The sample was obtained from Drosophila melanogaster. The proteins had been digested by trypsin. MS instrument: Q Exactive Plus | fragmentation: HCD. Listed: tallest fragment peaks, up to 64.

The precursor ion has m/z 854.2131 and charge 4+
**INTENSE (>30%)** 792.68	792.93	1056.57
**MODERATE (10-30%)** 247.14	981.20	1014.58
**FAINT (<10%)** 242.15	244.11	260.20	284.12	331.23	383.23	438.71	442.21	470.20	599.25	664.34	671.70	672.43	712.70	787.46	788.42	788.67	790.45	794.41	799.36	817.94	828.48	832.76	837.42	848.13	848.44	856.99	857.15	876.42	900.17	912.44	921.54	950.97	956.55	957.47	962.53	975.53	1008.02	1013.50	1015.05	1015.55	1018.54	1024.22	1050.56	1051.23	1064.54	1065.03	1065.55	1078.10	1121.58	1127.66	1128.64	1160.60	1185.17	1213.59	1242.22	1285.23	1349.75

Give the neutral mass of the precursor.
In daltons, 3412.823, from (m/z − 1.00728) × 4.

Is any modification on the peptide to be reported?
The answer is no.

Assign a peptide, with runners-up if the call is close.
FVPEGWESLLTDQAKTELNKLNIDLVEALK
Est. probability: 99%
Other possibilities: -

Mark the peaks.
792.93 (y(28)++++ 13C); 792.68 (y(28)++++); 1056.57 (y(28)+++); 981.20 (y(26)+++); 1014.58 (y(9)); 247.14 (b(2)); 1128.64 (y(20)++); 1127.66 (y(10)); 1185.17 (y(21)++); 900.17 (y(24)+++); 857.15 (y(23)+++); 787.46 (y(7)); 599.25 (int(PEGWE)); 284.12 (int(PEG)); 470.20 (int(PEGW)); 1024.22 (y(27)+++); 1285.23 (y(23)++); 672.43 (y(6)); 1349.75 (y(24)++); 856.99 (y(15)++); 957.47 (b(17)-H2O++); 331.23 (y(3)); 790.45 (y(21)+++); 260.20 (y(2)); 1078.10 (y(19)++); 956.55 (y(17)++)